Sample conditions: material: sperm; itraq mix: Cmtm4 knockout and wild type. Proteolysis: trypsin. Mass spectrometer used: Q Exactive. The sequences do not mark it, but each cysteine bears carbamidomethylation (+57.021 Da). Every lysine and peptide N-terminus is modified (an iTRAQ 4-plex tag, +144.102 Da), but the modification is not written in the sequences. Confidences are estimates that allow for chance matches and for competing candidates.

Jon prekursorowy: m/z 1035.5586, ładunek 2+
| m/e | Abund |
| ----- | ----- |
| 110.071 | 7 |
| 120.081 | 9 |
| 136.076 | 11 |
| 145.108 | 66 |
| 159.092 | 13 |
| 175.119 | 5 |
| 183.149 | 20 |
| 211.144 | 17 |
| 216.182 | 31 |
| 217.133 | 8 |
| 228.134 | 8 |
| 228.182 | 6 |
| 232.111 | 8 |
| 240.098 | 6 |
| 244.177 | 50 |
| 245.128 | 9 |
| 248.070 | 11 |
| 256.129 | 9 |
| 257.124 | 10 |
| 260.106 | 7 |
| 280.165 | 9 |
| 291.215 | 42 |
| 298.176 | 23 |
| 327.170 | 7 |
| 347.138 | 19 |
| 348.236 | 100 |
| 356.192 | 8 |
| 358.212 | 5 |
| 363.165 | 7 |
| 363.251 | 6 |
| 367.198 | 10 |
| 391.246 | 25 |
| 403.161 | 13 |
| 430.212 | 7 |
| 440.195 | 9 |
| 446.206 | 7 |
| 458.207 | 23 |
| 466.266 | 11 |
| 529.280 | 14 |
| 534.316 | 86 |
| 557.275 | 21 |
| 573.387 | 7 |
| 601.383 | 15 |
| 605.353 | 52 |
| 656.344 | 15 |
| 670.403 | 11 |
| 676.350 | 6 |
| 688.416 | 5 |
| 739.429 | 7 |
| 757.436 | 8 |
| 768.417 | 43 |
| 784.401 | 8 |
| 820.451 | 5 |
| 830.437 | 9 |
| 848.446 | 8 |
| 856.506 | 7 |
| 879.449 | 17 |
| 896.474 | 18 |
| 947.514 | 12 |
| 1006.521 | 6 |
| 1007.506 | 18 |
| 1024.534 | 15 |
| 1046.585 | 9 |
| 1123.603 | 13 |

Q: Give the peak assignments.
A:
291.215  y1
348.236  y2
534.316  y3
605.353  y4
768.417  y5
896.474  y6
1024.534  y7
1123.603  y8
244.177  b1
391.246  b2
601.383  b4
688.416  b5
848.446  b6
947.514  b7
1046.585  b8
879.449  y6-NH3
1007.506  y7-NH3
670.403  b5-H2O
830.437  b6-H2O
216.182  a1
363.251  a2
573.387  a4
820.451  a6
183.149  int PL-CO
211.144  int PL
217.133  int FP-CO
228.134  int VQ
232.111  int CV-CO
245.128  int FP
248.070  int SC
257.124  int QQ
260.106  int CV
280.165  int PLS-H2O
298.176  int PLS
347.138  int SCV
356.192  int VQQ
358.212  int FPL
363.165  int QYA
446.206  int SCVV
458.207  int PLSC
557.275  int PLSCV
656.344  int PLSCVV
120.081  F immonium
136.076  Y immonium
159.092  W immonium
145.108  intact tag

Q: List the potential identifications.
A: VFPLSCVVQQYAWGK
Match confidence: firm

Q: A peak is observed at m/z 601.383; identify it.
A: The m/z 601.383 peak is b4, meaning the first 4 residues (VFPL), charge 1+.

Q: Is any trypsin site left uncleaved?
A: No, none.